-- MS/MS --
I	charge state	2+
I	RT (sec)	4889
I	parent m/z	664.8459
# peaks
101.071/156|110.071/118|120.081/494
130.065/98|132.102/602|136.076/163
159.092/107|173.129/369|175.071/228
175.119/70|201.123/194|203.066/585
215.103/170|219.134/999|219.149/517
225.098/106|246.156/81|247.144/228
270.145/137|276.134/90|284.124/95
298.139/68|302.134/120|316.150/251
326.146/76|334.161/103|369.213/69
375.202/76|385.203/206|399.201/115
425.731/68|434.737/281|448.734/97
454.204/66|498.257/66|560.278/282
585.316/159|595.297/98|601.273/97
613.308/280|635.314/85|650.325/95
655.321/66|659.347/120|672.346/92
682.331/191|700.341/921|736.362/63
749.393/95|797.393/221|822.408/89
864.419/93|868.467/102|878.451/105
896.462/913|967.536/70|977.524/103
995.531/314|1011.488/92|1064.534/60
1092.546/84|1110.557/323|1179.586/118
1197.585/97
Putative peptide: VFQTHSPVVDSI [99%]
Molecular formula: C60H93N15O19 | Calculated mass: 1327.6772 Da | Intensity explained: 77% | Bond coverage: 9 of 11 | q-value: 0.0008
Annotation: y2 219.134; b6 700.341; b8 896.462; y1 132.102; int. DS 203.066; a2 219.149; imm(F) 120.081; b10 1110.557; b9 995.531; b5 613.308; y3-H2O 316.150; int. DS-CO 175.071; b2 247.144; b7 797.393; y2-H2O 201.123; b6-H2O 682.331; int. VD 215.103; a5 585.316; imm(Q) 101.071; int. VDS 302.134; b11-H2O 1179.586; imm(H) 110.071; b7²⁺ 399.201; int. HS 225.098; b8-H2O 878.451; y3 334.161; b9-H2O 977.524; a8 868.467; b5-H2O 595.297; b8²⁺ 448.734; b11 1197.585; int. VDS-H2O 284.124; a6 672.346; int. FQ 276.134; b10-H2O 1092.546; int. THS 326.146; b3 375.202; a9 967.536; int. QTHS 454.204; int. PVVDS 498.257; y10-H2O 1064.534

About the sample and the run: Enzymatic digestion was performed using trypsin. Measured on Q Exactive HF (HCD).